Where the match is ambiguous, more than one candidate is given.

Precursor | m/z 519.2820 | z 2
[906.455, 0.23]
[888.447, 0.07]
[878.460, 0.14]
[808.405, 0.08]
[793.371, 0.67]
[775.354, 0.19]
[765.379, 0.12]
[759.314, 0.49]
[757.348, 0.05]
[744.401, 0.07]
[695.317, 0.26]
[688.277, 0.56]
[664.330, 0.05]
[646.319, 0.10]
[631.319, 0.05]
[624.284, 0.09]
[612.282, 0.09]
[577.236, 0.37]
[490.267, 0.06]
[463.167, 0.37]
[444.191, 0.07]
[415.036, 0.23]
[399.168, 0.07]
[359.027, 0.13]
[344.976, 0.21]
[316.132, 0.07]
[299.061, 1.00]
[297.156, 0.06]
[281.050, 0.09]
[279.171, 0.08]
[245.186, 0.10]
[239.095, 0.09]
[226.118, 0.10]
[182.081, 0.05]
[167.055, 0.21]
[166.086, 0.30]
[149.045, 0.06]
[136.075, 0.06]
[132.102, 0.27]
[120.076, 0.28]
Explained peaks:
132.102  y1+ +L
245.186  y2+ +L
490.267  b4+
664.330  b6+ +SS
793.371  b7+ +E
906.455  b8+ +L
646.319  b6-H2O+
775.354  b7-H2O+
888.447  b8-H2O+
765.379  a7+
878.460  a8+
Rank 1: KFDVSSELL
How sure: 99%
Could also be: none close
Precursor mass error: +5.2 ppm; Explained intensity: 26%; Backbone bonds with an ion: 4 of 8; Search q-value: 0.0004; From protein: Ubiquitin carboxyl-terminal hydrolase 34 (USP34, Q70CQ2); Residues: 2250-2258; Protein's organism: Homo sapiens; Measured neutral mass: 1036.549 Da; Order not shown by the fragments: K1-V4

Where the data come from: Species sampled: Homo sapiens. Recorded for this sample: strain: C1R.B*35:01; material: B-lymphoblastoid cells; genotype: transfected with HLA-B*35:01; treatment: uninfected; extract: HLA class I peptides immunopurified with W6/32 antibody; fraction: pool 4. No protease step here; the peptides were measured undigested. The experiment used Q Exactive as its mass spectrometer.